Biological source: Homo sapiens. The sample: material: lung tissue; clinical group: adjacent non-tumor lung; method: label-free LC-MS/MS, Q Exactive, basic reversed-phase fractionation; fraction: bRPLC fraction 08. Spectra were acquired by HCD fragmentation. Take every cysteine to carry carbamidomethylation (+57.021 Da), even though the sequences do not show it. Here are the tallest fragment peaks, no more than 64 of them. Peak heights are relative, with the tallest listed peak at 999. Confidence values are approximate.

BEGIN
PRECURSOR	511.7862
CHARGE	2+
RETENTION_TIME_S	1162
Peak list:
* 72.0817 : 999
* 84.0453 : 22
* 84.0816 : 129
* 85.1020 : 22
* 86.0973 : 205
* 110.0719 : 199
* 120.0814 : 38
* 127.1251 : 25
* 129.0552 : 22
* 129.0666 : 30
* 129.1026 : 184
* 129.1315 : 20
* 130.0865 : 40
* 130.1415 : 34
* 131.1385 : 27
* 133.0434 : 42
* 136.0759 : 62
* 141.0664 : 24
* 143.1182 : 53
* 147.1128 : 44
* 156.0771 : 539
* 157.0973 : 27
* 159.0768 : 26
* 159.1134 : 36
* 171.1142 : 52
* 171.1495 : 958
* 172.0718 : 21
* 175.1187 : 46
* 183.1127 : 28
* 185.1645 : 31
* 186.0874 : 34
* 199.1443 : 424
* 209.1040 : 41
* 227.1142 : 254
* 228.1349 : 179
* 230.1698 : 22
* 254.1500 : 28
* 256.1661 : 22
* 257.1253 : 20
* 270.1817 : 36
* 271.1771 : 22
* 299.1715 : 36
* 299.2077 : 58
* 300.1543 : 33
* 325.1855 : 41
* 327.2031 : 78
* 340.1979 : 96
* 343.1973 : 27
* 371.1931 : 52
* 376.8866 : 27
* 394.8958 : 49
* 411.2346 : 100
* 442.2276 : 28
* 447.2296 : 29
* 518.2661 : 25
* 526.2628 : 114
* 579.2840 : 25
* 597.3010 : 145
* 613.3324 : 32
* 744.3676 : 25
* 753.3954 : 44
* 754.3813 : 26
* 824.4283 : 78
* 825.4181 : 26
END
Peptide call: VVAGVAN[+0.9840]ALAH, 0.99
Modified residues: deamidation on N7
Calculated mass: 1021.5556 Da
Bonds covered: 9 of 10
Measured neutral mass: 1021.558 Da
What each peak is:
72.0817: imm(V)
86.0973: imm(L/I)
110.0719: imm(H)
129.0666: int(AG)
129.1026: int(GV-CO)
143.1182: int(VA-CO)
156.0771: y1
157.0973: int(GV)
171.1142: int(VA)
171.1495: a2
199.1443: b2
209.1040: y2-H2O
227.1142: y2
228.1349: int(VAG)
256.1661: int(ALA)
270.1817: b3
299.1715: int(AGVA)
299.2077: a4
300.1543: int(N[+0.9840]AL)
327.2031: b4
340.1979: y3
371.1931: int(AN[+0.9840]AL)
411.2346: y4
526.2628: y5
597.3010: y6
753.3954: y8
824.4283: y9